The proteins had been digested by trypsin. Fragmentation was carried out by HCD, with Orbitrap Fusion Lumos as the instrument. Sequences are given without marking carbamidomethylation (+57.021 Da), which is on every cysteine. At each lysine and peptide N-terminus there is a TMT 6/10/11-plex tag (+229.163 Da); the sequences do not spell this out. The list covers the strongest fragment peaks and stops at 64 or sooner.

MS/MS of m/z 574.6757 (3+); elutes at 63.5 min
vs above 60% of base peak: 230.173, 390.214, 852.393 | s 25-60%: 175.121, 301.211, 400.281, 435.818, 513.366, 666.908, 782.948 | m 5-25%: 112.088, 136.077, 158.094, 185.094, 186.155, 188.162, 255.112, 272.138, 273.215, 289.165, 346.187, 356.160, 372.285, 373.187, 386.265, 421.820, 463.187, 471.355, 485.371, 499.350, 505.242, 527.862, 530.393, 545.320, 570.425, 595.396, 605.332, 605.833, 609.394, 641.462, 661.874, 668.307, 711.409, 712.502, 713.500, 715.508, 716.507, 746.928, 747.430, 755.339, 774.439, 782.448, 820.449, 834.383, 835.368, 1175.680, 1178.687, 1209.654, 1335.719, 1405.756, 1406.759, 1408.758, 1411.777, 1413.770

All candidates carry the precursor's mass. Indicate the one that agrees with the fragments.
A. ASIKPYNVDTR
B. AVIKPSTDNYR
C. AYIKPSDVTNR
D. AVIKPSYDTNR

It is D, AVIKPSYDTNR.

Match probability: 0.99
Annotated peaks: 230.17 is tag ion, 390.21 is y3, 852.39 is y7, 400.28 is b2, 666.91 is b8++, 175.12 is y1, 435.82 is b4++, 301.21 is b1, 513.37 is b3, 273.22 is a1, 372.29 is a2, 272.14 is y2-NH3, 527.86 is b6++, 463.19 is int PSYD, 158.09 is y1-NH3, 373.19 is y3-NH3, 136.08 is Imm-Y, 711.41 is y10++, 835.37 is y7-NH3, 661.87 is y9++, 289.17 is y2, 485.37 is a3, 605.83 is y8++ M+1, 185.09 is int PS, 755.34 is y6, 605.33 is y8++, 609.39 is b7++, 570.43 is int VIK, 505.24 is y4, 834.38 is y7-H2O, 112.09 is Imm-R-NH3, 1209.65 is y8, 668.31 is y5, 471.36 is int IK